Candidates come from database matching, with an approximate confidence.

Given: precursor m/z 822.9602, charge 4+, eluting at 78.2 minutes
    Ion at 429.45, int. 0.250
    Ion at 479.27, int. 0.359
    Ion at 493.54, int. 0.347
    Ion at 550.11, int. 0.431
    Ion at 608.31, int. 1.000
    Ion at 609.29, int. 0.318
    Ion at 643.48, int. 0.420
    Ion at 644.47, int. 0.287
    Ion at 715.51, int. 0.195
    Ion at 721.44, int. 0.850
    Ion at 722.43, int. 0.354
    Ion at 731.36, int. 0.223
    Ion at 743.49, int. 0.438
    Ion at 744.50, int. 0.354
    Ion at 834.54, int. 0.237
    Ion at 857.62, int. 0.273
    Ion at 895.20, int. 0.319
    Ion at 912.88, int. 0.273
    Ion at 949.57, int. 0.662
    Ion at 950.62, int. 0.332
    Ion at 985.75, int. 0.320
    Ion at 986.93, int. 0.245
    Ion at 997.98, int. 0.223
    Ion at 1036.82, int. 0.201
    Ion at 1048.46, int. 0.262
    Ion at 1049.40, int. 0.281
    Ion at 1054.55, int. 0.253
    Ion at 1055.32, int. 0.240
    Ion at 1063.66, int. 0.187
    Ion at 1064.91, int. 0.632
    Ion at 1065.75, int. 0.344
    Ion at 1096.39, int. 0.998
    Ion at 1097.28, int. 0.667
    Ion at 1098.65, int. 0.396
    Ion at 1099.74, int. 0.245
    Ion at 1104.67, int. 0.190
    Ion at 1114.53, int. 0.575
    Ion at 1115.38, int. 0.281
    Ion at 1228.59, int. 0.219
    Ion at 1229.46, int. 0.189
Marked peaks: 479.27: y4, 608.31: y5, 721.44: y6, 834.54: y7, 949.57: y8, 997.98: y18++, 1096.39: y20++, 731.36: y20+++, 857.62: b8, 429.45: b8++, 985.75: b9, 493.54: b9++, 1098.65: b10, 550.11: b10++, 1064.91: b20++, 1114.53: b21++, 743.49: b21+++, 1228.59: b23++, 1048.46: b29+++, 609.29: y5 iso1, 722.43: y6 iso1, 950.62: y8 iso1, 986.93: b9 iso1, 1099.74: b10 iso1
Peptide candidates:
* LHAIPVLLQLPVGAEDKFEGVIDLIEM(ox)NAK (probable, 90%)
Mods: oxidation on M27
Molecular formula: C150H246N36O44S
Calculated mass: 3287.7839 Da
Bonds covered: 12 of 29
Protein's organism: Cutibacterium granulosum
Measured neutral mass: 3287.812 Da

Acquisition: Organism of origin: Cutibacterium granulosum DSM 20700. The proteins had been digested by trypsin. Which instrument and fragmentation? Orbitrap Fusion Lumos and CID. Low-resolution MS/MS; allow 0.5 m/z on fragment masses.